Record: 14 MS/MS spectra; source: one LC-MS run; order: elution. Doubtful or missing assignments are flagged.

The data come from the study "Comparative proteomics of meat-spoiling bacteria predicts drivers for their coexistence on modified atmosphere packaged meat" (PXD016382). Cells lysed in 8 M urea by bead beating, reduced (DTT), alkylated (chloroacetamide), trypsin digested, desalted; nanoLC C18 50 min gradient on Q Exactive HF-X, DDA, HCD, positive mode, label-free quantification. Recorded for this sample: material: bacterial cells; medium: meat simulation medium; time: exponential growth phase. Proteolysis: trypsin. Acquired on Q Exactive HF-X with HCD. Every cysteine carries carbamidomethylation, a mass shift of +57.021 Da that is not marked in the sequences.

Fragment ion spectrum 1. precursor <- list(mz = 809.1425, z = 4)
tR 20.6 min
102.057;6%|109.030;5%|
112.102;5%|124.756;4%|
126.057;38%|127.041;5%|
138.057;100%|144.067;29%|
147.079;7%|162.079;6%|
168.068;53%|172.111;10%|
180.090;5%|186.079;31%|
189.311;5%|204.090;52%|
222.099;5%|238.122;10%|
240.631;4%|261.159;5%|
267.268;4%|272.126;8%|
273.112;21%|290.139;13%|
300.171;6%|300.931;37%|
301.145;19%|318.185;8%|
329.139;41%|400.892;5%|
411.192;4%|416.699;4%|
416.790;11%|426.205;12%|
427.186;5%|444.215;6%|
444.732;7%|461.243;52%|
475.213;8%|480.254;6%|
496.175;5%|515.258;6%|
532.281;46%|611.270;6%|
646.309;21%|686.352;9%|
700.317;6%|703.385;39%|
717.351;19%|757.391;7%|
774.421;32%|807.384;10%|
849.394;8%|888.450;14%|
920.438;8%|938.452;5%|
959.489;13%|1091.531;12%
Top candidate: unknown

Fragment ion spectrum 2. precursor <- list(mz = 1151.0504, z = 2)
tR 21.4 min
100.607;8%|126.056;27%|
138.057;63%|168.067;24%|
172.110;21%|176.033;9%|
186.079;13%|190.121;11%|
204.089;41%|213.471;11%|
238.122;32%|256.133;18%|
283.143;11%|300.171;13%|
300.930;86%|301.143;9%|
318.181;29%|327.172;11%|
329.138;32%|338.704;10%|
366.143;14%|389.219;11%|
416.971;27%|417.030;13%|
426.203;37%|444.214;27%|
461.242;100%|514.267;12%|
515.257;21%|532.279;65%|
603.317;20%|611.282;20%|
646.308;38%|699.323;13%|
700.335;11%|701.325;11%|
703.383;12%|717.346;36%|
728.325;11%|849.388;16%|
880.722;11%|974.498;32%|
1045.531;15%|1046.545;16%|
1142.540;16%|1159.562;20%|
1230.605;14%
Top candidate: none found

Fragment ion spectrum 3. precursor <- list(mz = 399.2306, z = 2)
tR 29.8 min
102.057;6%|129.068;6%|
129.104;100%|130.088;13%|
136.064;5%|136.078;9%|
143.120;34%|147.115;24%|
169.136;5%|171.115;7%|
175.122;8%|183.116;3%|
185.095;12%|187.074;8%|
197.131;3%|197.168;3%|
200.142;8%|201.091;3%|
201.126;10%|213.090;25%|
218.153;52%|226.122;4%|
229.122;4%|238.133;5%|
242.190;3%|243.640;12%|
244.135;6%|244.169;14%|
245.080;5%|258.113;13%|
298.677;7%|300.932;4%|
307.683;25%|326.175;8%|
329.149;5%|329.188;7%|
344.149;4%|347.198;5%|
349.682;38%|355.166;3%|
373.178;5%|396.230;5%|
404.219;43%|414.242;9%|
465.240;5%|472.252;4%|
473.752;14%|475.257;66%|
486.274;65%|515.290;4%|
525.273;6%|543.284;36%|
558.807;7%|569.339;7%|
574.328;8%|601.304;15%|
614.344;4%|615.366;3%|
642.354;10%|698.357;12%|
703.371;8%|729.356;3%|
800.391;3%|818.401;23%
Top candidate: VEPIDPK
P(correct): 45%
Ion assignments:
102.057	imm. E
129.104	y1-H2O
130.088	y1-NH3
147.115	y1
201.126	a2
229.122	b2
244.169	y2
326.175	b3
569.339	y5

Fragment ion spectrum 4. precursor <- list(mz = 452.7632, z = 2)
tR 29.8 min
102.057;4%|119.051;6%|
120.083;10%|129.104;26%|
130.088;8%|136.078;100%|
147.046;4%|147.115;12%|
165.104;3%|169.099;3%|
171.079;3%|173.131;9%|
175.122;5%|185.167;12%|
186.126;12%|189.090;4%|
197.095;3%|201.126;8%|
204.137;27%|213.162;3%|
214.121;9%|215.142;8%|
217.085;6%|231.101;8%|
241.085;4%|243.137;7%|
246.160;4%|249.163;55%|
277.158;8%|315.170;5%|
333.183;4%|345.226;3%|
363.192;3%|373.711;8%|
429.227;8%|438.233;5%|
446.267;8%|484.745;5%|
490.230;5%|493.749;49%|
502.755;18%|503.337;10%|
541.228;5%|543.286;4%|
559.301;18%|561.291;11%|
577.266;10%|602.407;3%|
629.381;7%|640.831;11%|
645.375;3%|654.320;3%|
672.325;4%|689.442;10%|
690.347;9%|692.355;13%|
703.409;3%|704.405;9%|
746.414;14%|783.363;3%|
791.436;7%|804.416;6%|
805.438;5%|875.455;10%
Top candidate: LSTNGATLK
P(correct): 25%
Other possibilities: VLTEVSEK (5%)
Ion assignments, assuming the first:
130.088	y1-NH3
147.115	y1
173.131	a2
201.126	b2
704.405	y7
791.436	y8

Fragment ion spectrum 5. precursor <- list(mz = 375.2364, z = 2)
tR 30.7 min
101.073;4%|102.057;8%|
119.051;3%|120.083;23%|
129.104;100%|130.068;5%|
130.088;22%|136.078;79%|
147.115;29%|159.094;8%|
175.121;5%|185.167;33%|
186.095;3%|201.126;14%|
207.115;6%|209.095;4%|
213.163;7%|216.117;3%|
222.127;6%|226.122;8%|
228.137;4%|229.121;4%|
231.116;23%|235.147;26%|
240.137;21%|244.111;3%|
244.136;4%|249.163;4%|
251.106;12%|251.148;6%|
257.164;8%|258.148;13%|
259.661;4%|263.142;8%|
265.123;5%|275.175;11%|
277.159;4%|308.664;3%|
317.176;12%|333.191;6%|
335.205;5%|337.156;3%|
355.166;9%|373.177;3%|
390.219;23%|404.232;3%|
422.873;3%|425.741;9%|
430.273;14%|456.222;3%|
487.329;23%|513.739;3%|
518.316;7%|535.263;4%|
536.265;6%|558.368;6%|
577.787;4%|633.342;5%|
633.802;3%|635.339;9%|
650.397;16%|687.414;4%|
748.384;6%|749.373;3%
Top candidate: no confident match

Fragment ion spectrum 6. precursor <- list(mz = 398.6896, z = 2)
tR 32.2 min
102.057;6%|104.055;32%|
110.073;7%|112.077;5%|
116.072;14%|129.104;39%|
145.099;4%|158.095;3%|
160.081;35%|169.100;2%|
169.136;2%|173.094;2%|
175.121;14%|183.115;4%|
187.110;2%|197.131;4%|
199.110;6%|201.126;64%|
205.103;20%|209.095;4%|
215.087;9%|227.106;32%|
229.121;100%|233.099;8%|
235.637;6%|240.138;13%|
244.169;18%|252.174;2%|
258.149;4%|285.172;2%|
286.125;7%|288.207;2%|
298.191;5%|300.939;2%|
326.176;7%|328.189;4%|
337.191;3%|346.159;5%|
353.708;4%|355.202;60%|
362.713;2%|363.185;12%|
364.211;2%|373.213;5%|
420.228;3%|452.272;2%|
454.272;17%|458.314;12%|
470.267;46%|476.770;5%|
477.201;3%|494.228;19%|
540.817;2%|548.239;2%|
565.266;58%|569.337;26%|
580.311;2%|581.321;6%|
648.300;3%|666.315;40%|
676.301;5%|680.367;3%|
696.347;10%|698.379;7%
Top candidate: not identified

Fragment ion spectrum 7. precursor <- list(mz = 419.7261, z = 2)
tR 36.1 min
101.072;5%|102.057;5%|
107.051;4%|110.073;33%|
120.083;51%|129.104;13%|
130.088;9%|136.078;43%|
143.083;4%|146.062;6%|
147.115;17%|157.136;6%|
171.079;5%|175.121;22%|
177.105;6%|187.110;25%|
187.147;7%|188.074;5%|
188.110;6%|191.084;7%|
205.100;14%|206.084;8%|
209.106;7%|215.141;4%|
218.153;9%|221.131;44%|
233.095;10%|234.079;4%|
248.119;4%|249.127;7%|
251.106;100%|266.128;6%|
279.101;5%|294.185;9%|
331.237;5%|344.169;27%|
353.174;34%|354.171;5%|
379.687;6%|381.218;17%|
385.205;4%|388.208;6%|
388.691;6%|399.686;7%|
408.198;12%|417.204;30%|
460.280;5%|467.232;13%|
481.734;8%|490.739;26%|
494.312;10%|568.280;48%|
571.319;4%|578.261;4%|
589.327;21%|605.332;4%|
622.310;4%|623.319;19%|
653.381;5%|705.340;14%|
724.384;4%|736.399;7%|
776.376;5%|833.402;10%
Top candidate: TFEELAK at M+1
P(correct): 90%
Molecular formula: C38H60N8O13; Theoretical neutral mass: 836.4280 Da; Matched intensity: 22%; Bonds covered: 6 of 6
Ion assignments:
102.057	imm. E
120.083	imm. F
129.104	y1-H2O
130.088	y1-NH3
147.115	y1
218.153	y2
221.131	a2
249.127	b2
331.237	y3
460.280	y4
571.319	y5-H2O
589.327	y5
736.399	y6
Probable second peptide in the scan: DYFGAHTYER, 3+, precursor 420.19. Ions: y1 175.121, b2 279.101, y3 467.232, y4 568.280, y5 705.340, y6 776.376, y7 833.402

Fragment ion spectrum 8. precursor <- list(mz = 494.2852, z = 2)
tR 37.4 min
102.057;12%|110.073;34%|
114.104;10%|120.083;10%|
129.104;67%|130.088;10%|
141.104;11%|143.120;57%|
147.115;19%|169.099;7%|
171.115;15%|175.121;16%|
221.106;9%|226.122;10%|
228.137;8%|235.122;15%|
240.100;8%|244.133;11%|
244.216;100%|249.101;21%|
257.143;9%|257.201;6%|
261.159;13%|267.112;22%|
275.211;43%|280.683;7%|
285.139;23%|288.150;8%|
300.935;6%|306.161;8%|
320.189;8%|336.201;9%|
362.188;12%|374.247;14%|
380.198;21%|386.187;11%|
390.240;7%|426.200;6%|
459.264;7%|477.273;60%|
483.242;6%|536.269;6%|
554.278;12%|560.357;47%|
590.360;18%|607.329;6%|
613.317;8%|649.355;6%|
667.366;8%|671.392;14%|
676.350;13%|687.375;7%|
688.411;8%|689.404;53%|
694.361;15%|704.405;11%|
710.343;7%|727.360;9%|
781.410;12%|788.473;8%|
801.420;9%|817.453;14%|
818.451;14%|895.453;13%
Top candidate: GIEQSVLNK
P(correct): 90%
Molecular formula: C42H74N12O15; Theoretical neutral mass: 986.5397 Da; Matched intensity: 24%; Bonds covered: 5 of 8; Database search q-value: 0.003; Species: Carnobacterium maltaromaticum
Ion assignments:
102.057	imm. E
129.104	y1-H2O
130.088	y1-NH3
143.120	a2
147.115	y1
171.115	b2
244.133	y2-NH3
261.159	y2
374.247	y3
688.411	y6
817.453	y7
818.451	y7 M+1
Probable second peptide in the scan: EHIINSVEGSLKR, 3+, precursor 494.61. Ions: y1 175.121, b2 267.112, b3 380.198, y5 560.357, b5 607.329, y6 689.404, b6 694.361, y7 788.473

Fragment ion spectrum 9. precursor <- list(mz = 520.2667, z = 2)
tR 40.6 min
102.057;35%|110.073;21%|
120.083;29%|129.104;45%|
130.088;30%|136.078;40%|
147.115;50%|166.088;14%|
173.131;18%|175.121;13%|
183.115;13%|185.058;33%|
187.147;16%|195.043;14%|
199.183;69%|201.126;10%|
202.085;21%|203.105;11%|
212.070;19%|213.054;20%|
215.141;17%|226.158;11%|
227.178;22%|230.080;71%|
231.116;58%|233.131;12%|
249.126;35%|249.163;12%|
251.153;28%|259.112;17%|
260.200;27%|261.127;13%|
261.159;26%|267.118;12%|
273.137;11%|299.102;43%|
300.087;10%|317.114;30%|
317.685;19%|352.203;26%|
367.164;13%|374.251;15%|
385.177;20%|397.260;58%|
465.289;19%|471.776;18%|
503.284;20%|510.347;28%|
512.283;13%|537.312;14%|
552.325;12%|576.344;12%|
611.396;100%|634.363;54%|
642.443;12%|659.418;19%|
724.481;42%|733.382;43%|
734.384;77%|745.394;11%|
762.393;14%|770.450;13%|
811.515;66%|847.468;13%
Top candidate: no reliable match

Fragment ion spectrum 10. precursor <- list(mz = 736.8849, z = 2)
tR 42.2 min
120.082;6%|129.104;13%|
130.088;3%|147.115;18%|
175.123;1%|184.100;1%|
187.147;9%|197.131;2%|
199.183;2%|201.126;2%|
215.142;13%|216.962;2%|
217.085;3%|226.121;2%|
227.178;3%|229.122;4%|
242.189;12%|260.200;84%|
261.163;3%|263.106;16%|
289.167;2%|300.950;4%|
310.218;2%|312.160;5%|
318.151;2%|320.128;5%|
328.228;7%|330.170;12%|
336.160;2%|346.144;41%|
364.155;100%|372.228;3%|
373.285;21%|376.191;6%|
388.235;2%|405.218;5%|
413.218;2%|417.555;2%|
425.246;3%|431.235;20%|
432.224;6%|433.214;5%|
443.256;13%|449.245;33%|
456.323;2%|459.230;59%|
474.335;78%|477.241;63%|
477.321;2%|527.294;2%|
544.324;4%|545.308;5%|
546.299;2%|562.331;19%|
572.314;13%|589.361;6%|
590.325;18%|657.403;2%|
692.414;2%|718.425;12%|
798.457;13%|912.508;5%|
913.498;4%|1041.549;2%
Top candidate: no reliable match

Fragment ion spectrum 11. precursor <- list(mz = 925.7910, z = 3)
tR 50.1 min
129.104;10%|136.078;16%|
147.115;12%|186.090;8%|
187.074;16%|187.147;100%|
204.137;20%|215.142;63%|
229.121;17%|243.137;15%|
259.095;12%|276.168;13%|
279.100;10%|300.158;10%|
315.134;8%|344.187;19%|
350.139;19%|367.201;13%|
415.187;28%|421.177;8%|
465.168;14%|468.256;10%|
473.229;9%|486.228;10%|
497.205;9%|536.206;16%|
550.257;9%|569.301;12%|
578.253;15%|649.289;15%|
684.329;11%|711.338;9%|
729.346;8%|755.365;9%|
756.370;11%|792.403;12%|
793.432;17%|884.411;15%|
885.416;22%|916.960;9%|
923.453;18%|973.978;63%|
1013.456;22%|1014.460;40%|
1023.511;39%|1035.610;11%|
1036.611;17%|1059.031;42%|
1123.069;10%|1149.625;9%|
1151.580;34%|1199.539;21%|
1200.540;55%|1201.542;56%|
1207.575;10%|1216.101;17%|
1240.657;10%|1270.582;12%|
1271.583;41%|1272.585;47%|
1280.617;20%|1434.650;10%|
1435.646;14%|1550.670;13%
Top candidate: no peptide assigned

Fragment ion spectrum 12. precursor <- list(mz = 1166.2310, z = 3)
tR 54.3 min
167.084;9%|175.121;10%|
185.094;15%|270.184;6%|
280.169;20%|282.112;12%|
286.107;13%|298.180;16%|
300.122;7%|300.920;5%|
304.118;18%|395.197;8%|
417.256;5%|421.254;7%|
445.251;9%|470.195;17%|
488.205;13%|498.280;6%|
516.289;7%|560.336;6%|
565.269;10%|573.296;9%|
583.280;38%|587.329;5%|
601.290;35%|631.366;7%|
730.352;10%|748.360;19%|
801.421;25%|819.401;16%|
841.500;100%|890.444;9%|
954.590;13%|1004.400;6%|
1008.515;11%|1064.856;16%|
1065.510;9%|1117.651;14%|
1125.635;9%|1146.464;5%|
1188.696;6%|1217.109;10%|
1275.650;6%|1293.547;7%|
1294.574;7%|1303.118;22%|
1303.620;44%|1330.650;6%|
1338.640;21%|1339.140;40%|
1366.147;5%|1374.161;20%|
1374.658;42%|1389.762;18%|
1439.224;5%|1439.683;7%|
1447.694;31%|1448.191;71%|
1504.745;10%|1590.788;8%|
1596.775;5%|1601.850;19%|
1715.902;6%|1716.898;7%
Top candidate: TSDEAIFAAGDSCAVHYNPTGGSAYIPLATNAVR
P(correct): 60%
Ion assignments:
175.121	y1
286.107	b3-H2O
304.118	b3
421.254	y8^2+
445.251	int. AYIP
631.366	y6
841.500	y8
954.590	y9
1117.651	y10
1188.696	y11
1389.762	y14

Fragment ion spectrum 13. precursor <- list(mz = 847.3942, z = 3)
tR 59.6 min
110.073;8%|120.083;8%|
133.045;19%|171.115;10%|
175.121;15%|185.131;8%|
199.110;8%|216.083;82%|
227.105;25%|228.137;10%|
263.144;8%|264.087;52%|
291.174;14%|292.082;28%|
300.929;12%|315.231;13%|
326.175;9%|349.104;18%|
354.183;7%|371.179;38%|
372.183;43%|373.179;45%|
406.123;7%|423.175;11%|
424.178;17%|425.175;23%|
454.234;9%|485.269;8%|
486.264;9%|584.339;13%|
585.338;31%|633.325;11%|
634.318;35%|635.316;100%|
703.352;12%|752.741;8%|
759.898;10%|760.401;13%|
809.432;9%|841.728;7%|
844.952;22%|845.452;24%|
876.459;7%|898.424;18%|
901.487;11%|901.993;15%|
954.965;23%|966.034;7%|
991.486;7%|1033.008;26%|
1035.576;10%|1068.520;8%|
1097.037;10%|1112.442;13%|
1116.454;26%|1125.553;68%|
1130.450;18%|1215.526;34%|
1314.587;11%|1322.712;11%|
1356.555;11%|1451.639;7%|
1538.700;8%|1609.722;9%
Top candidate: not identified

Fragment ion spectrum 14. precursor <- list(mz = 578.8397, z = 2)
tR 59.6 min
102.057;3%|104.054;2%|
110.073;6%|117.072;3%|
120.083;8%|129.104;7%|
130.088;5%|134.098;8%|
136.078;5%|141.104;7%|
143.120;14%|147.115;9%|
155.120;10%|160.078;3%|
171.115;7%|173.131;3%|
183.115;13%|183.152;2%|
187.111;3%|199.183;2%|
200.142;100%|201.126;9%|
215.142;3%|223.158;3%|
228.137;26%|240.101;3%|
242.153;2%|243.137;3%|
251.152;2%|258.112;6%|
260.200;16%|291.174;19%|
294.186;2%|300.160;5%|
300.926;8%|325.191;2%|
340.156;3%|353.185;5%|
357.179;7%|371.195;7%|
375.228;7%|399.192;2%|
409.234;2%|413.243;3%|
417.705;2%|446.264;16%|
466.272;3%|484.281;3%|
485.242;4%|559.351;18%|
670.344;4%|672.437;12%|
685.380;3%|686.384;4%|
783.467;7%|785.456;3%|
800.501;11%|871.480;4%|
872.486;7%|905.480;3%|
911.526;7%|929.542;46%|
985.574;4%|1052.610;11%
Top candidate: IQDQIAELVK
P(correct): 80%
Ion assignments:
102.057	imm. E
129.104	y1-H2O
130.088	y1-NH3
147.115	y1
242.153	b2
340.156	b3-NH3
357.179	b3
485.242	b4
559.351	y5
672.437	y6
783.467	y7-NH3
800.501	y7